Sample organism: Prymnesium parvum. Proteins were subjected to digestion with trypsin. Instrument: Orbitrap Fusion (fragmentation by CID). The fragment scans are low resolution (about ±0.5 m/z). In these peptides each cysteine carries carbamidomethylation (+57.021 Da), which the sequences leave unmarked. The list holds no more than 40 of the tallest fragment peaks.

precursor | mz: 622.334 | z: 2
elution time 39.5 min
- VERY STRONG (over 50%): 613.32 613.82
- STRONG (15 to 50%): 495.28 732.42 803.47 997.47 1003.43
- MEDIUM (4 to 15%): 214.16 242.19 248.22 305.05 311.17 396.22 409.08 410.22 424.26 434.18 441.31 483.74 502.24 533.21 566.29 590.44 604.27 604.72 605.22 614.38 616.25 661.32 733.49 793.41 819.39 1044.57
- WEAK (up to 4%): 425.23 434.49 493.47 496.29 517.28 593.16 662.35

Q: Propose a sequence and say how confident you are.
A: QAQLAAQVEASK (confidence 99%)

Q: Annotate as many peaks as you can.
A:
ion	m/z
y3	305.05
b3-NH3	311.17
b4-NH3	424.26
b4-NH3+i	425.23
y4	434.18
b4	441.31
b5-NH3	495.28
b5-NH3+i	496.29
y5	533.21
b6-NH3	566.29
precursor-H2O(2+)	613.82
y6	661.32
y6+i	662.35
y7	732.42
y7+i	733.49
b8-NH3	793.41
y8	803.47
y10	1044.57